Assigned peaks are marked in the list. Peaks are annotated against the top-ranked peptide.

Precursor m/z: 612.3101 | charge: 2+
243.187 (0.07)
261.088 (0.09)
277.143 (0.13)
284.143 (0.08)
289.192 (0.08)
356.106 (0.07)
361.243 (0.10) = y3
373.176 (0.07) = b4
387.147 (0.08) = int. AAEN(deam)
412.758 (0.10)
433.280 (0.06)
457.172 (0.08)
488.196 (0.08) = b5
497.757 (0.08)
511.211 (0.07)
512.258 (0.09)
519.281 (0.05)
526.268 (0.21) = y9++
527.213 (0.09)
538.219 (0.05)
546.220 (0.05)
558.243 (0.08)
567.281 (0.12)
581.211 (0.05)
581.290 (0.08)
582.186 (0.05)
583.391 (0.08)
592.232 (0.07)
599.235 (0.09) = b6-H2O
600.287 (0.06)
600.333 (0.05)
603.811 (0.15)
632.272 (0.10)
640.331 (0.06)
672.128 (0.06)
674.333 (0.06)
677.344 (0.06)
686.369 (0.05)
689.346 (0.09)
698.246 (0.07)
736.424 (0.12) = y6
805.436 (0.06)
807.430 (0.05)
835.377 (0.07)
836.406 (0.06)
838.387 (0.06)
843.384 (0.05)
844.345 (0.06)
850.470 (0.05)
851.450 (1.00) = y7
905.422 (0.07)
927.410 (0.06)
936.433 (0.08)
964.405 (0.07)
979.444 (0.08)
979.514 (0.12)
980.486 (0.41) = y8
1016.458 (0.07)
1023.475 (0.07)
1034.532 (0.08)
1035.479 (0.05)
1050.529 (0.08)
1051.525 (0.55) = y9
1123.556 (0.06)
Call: TAAEN(deam)EFVTLK (prob. 98%)
Mods: deamidation on N5 | Molecular formula: C54H86N12O20 | Calculated mass: 1222.6081 Da | Share of listed intensity explained: 41% | Measured neutral mass: 1222.606 Da

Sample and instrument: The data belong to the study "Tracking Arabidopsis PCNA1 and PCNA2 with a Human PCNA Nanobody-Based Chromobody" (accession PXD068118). Sample origin: Arabidopsis thaliana. The sample: material: flower buds; treatment: pull-down with RFP-Trap; extract: formaldehyde cross-linked RFP-Trap immunoprecipitate. Protein digestion was performed with trypsin. Mass spectrometer: timsTOF Pro 2.